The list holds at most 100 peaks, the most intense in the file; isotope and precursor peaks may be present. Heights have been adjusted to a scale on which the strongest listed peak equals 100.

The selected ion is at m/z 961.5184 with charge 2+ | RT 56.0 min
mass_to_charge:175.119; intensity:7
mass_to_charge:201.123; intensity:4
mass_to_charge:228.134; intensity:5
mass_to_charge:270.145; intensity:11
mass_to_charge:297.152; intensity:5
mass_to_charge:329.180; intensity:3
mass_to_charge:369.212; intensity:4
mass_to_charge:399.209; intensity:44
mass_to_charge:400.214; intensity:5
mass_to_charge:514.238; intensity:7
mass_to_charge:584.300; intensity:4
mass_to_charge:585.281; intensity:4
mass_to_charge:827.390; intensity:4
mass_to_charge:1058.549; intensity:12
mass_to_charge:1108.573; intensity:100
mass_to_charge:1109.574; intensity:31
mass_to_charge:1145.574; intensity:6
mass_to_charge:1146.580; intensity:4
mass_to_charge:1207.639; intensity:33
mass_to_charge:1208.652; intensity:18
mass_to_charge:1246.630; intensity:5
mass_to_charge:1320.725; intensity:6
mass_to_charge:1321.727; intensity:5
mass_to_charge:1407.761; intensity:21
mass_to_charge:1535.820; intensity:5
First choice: ISSVQSIVPALEIAN[Deamidated]SHR
How sure: 0.98
Modified residues: deamidation on N15
Calculated mass: 1921.0269 Da
Precursor mass error: -2.4 ppm
Intensity explained: 90%
Bonds covered: 10 of 17
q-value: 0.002
Order taken from the database: I1-S2, S3-V4, P9-L11, E12-A14, S16-H17
Fragment assignments:
1108.573	y10+
399.209	y3+
1207.639	y11+
1109.574	y10+ isotope
1407.761	y13+
1208.652	y11+ isotope
270.145	b3-H2O+
514.238	y4+
175.119	y1+
1320.725	y12+
228.134	int. VQ
1321.727	y12+ isotope
1535.820	y14+
400.214	y3+ isotope
369.212	b4-H2O+
584.300	b6-H2O+
827.390	y7+
201.123	b2+
329.180	int. QSI

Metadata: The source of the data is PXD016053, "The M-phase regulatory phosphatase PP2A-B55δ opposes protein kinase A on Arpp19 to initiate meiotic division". Biological source: Xenopus laevis. Digestion was done with trypsin. Spectra from Q Exactive Plus.